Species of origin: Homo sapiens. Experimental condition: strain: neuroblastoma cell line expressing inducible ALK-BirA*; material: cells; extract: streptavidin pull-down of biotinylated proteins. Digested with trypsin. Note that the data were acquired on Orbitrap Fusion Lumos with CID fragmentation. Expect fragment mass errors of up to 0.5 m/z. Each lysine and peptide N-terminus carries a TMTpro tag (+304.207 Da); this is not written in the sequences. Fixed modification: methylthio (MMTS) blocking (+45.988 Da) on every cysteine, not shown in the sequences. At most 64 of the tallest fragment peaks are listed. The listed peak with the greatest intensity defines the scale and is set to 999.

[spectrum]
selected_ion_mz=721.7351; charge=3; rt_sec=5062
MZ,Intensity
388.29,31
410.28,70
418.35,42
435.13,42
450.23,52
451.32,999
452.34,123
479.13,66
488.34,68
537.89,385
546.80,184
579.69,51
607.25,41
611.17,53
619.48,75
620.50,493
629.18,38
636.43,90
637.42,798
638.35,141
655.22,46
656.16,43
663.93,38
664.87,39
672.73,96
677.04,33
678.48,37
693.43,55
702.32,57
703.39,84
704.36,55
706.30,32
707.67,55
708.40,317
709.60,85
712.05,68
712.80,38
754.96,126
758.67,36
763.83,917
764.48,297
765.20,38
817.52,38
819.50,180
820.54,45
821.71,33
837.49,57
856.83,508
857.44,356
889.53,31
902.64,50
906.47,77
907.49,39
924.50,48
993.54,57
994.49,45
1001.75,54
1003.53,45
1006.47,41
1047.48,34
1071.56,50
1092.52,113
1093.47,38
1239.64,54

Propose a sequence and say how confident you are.
SQSIVSSVFSEAWK
Confidence: 99%

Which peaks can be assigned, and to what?
451.32 y1
452.34 y1 iso1
537.89 b8-H2O++
546.80 b8++
607.25 b3
620.50 b9++
637.42 y2
638.35 y2 iso1
672.73 y9++
703.39 b4-NH3
708.40 y3
754.96 b12-H2O++
763.83 b12++
819.50 b5
820.54 b5 iso1
837.49 y4
856.83 b13++
889.53 b6-NH3
924.50 y5
993.54 b7
994.49 b7 iso1
1071.56 y6
1092.52 b8
1093.47 b8 iso1
1239.64 b9